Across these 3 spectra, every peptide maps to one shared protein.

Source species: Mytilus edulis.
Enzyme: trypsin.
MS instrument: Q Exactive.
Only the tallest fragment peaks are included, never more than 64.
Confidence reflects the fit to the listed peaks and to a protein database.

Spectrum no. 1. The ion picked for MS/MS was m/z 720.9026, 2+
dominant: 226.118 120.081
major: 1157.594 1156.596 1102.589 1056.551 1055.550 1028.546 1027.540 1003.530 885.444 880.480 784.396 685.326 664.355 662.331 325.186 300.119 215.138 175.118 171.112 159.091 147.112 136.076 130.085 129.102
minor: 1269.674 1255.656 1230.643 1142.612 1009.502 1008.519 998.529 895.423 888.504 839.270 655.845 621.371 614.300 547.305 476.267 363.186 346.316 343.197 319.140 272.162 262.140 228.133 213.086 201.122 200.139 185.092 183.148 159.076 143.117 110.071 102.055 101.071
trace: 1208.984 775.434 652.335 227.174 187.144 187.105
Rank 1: LPQVDLIDALTDK
Confidence in the match: 99%
Assigned peaks:
- imm(Q), 101.071
- y1-H2O, 129.102
- y1-NH3, 130.085
- y1, 147.112
- a2, 183.148
- y2, 262.140
- internal PQV, 325.186
- y3, 363.186
- y4, 476.267
- y5, 547.305
- y12-NH3^2, 655.845
- y6, 662.331
- y12^2, 664.355
- y7, 775.434
- y8, 888.504
- y9, 1003.530
- y10, 1102.589
- y11, 1230.643
Looks chimeric with: VALTGLTVAEYFR [z=2] - b2 171.112, y1 175.118, y5 685.326, y6 784.396, y7 885.444, y8 998.529, y9 1055.550, y10 1156.596, y11 1269.674

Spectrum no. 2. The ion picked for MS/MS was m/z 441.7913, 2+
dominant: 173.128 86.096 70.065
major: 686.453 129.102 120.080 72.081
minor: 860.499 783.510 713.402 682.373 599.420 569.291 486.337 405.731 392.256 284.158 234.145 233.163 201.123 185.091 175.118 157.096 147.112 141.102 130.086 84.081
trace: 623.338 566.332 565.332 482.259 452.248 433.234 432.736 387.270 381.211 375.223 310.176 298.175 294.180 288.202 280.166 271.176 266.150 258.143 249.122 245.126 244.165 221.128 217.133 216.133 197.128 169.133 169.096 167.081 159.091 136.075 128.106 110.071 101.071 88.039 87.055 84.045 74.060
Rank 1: VPSIVVLR
Confidence in the match: 99%
Assigned peaks:
- imm(P), 70.065
- imm(V), 72.081
- imm(L/I), 86.096
- internal PS-CO, 157.096
- internal PS-H2O, 167.081
- a2, 169.133
- internal SI-CO, 173.128
- y1, 175.118
- internal PS, 185.091
- b2, 197.128
- internal SI, 201.123
- b3-H2O, 266.150
- y2-NH3, 271.176
- internal PSI-H2O, 280.166
- b3, 284.158
- y2, 288.202
- internal PSI, 298.175
- y3, 387.270
- y7^2, 392.256
- y4, 486.337
- y5, 599.420
- y6, 686.453
- y7, 783.510

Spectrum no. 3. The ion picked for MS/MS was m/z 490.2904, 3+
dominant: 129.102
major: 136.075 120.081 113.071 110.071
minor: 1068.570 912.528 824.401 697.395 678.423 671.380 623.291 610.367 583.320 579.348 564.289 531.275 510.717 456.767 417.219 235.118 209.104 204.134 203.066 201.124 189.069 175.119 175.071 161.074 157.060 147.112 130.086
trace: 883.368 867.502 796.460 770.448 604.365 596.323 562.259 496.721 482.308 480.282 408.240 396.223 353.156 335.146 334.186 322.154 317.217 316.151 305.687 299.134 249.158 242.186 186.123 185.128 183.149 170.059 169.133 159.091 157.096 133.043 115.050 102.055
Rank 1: SDILKPHVVYIGK
Confidence in the match: 99%
Assigned peaks:
- imm(H), 110.071
- y1-H2O, 129.102
- y1-NH3, 130.086
- imm(Y), 136.075
- y1, 147.112
- a2, 175.071
- y2-H2O, 186.123
- b2, 203.066
- y2, 204.134
- b3, 316.151
- y3, 317.217
- internal PHV, 334.186
- b7^2, 396.223
- y7^2, 408.240
- y8^2, 456.767
- y4, 480.282
- y5, 579.348
- y6, 678.423
- y8, 912.528

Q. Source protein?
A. Thioredoxin domain-containing protein (MEDL_39395, A0A8S3T5W7).

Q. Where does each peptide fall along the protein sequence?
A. LPQVDLIDALTDK (379-391), VPSIVVLR (568-575), SDILKPHVVYIGK (577-589).

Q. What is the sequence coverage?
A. 4% of the sequence (34 out of 864 residues).